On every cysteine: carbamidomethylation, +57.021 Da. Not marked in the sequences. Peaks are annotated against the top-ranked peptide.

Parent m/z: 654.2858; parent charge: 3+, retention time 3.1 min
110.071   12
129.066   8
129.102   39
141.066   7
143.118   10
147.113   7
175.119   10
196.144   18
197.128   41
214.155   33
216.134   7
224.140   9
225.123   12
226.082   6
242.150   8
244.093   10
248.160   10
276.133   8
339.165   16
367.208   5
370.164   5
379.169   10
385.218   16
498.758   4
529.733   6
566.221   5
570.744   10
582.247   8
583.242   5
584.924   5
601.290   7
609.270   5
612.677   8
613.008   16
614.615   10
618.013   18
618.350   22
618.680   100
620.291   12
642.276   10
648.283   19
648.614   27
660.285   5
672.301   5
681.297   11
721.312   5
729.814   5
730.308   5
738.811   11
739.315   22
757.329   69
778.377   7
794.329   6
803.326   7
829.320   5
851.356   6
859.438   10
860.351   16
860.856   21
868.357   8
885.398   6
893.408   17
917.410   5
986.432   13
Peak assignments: imm H = 110.071, y1-H2O = 129.102, y1 = 147.113, a2 = 214.155, int SK = 216.134, b2-H2O = 224.140, b2-NH3 = 225.123, int NE-H2O = 226.082, b2 = 242.150, int NE = 244.093, y2 = 248.160, b3-NH3 = 339.165, y3-H2O = 367.208, y6-H2O(2+) = 370.164, y6(2+) = 379.169, y3 = 385.218, b9-H2O(2+) = 529.733, b5-H2O = 582.247, b5-NH3 = 583.242, y10(2+) = 601.290, y5-H2O = 642.276, precursor-H2O(3+) = 648.283, precursor-NH3(3+) = 648.614, y5 = 660.285, y11-H2O(2+) = 672.301, y11(2+) = 681.297, y12-H2O(2+) = 729.814, y12-NH3(2+) = 730.308, y12(2+) = 738.811, y6-H2O = 739.315, y6 = 757.329, y13-H2O(2+) = 794.329, y13(2+) = 803.326, b7-H2O = 829.320, y14-H2O(2+) = 851.356, y14(2+) = 860.351, y14(2+) M+1 = 860.856, y7-NH3 = 868.357, y7 = 885.398, y8 = 986.432
Likeliest peptide: QLNEDCSKTQPCDHTK
Estimated probability: 0.99
Mods: only the fixed ones
Elemental formula: C77H125N25O31S2
Mass error: -3.0 ppm
Bond coverage: 12 of 15
From protein: CCN family member 1 (CCN1, O00622)
Precursor neutral mass: 1959.836 Da

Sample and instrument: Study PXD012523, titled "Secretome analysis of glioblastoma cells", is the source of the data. Sample source (organism): Homo sapiens. The peptides result from digestion with trypsin. Instrument: Q Exactive (fragmentation by HCD).